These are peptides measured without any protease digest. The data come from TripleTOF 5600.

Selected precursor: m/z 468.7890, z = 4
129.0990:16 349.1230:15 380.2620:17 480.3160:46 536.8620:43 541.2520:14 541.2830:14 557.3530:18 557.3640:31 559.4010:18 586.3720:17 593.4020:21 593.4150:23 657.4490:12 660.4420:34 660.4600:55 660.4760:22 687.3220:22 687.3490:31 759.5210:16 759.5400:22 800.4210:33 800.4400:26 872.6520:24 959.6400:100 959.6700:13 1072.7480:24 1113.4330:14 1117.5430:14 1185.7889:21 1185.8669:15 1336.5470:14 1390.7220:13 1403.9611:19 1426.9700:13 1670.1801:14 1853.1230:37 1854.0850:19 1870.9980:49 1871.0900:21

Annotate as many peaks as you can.
y4 559.40; y5 +T 660.46; y6 +V 759.52; y6(2+) 380.26; y8 +SL 959.64; y8(2+) 480.32; y9 +L 1072.75; y9(2+) 536.86; y10 +L 1185.79; y10(2+) 593.40; y11(2+) +Q 657.45; y12 +L 1426.97; y14(3+) +DK 557.36; y15(3+) +S 586.37; b6 687.32; b7 +L 800.42; b5-H2O 541.25

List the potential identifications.
DSDKLQLLSLVTKKKR (prob. 0.99)